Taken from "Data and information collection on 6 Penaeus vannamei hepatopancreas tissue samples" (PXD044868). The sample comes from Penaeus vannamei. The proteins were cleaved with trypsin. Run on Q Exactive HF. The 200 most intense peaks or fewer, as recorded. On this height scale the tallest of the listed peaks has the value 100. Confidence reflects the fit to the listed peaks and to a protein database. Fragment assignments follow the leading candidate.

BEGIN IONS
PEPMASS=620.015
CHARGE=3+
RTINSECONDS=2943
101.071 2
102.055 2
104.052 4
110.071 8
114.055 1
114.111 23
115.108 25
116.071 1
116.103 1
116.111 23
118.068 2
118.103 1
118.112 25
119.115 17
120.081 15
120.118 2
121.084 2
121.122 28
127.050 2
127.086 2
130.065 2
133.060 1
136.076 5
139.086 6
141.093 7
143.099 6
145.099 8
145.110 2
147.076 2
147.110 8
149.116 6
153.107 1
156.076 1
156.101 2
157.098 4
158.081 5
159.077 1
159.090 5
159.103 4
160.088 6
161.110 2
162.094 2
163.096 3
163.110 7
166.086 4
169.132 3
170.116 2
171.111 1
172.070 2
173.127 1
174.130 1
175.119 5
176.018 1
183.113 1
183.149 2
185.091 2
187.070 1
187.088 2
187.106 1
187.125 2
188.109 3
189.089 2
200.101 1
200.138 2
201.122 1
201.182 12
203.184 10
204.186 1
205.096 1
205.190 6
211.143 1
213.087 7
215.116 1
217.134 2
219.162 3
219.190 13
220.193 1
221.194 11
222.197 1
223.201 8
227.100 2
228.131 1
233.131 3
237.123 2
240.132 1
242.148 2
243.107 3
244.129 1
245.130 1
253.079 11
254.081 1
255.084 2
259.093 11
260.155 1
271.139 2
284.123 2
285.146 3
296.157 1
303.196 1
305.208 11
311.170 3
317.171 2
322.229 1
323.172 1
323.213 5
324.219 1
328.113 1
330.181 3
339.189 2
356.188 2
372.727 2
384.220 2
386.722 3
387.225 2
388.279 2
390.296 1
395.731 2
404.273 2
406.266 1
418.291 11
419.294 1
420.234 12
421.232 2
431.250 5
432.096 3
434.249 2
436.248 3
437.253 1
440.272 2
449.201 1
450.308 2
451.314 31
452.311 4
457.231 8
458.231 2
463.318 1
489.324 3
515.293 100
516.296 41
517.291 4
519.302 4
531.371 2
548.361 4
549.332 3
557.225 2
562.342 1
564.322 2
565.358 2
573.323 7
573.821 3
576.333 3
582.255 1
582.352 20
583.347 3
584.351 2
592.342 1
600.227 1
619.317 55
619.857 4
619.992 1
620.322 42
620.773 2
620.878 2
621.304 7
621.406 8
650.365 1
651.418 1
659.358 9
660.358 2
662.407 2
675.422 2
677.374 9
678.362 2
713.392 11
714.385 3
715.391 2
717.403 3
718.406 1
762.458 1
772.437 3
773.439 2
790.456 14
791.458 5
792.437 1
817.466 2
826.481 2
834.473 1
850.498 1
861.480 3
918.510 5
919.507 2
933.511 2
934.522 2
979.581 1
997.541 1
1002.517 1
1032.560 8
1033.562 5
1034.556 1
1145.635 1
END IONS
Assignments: 451.314 y1 +K(+304.21); 582.352 y2 +M; 713.392 y3 +M; 826.481 y4 +L; 997.541 y6 +GN; 420.234 b1 +(+304.21)-N(+0.98); 519.302 b2 +V; 576.333 b3 +G; 677.374 b4 +T; 790.456 b5 +I; 861.480 b6 +A; 918.510 b7 +G; 1032.560 b8 +N; 1145.635 b9 +L; 659.358 b4-H2O; 772.437 b5-H2O; 762.458 a5; 242.148 int. IAG; 243.107 int. AGN; 356.188 int. IAGN; 104.052 immonium M; 305.208 cleaved tag; 114.111 reporter ion; 115.108 reporter ion; 116.103 reporter ion; 116.111 reporter ion; 118.103 reporter ion; 118.112 reporter ion; 119.115 reporter ion; 120.118 reporter ion; 121.122 reporter ion; 660.358 b4-H2O isotope; 773.439 b5-H2O isotope; 791.458 b5 isotope; 919.507 b7 isotope; 1033.562 b8 isotope
Possible peptides:
* (+304.21)-N(+0.98)VGTIAGNLMMK(+304.21): secure, 99%
Modifications: an iTRAQ 8-plex tag on the N-terminus, deamidation on N1 and an iTRAQ 8-plex tag on K12
Matched intensity: 31%
Cleavages seen: 11 of 11
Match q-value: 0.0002
From protein: Xanthine dehydrogenase (C7M84_013571, A0A3R7NW33)
Location: 338-349
Precursor neutral mass: 1857.023 Da
Order taken from the database: none